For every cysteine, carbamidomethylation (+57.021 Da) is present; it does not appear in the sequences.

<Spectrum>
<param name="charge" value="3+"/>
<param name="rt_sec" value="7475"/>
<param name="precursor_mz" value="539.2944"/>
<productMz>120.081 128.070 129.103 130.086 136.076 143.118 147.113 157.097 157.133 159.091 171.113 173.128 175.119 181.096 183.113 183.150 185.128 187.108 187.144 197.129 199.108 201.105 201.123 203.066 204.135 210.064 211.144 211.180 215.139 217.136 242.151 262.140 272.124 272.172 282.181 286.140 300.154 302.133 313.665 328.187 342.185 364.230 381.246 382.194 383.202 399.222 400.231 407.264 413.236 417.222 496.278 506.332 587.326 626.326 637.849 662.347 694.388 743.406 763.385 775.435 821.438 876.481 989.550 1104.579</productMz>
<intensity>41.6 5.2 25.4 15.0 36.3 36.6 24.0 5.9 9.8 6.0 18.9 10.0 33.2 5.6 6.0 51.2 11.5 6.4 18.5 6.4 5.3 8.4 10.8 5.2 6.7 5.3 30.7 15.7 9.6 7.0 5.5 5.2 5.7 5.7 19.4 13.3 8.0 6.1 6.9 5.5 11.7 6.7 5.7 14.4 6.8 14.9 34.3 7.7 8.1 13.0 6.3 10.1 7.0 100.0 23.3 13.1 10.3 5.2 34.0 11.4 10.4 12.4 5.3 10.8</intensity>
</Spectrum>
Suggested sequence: MPLAVDLLHPEPQR
Estimated confidence: confident
Alternatives: none in contention
PTMs: none | Formula: C72H118N20O20S | Calculated monoisotopic mass: 1614.8552 Da | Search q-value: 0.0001 | From protein: Small ribosomal subunit protein eS27 (rps-27, Q9TXP0) | Precursor neutral mass: 1614.861 Da | Residues the ladder does not order: M1-P2, A4-V5, P10-E11, P12-Q13
Fragment matches: y1 (175.119); a2 (201.105); PLA internal (282.181); AVD internal (286.140); y5(2+) (313.665); VDL internal (328.187); b3 (342.185); y6(2+) (382.194); y3-NH3 (383.202); LAVD internal (399.222); y3 (400.231); PLAVD internal (496.278); y5 (626.326); y11(2+) (637.849); y12(2+) (694.388); y6 (763.385); y8 (989.550); y9 (1104.579)

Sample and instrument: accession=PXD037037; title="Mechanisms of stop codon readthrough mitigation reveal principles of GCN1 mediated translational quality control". Species listed for the study: Caenorhabditis elegans and Homo sapiens. The proteins had been digested by trypsin. Acquisition: HCD on Q Exactive HF.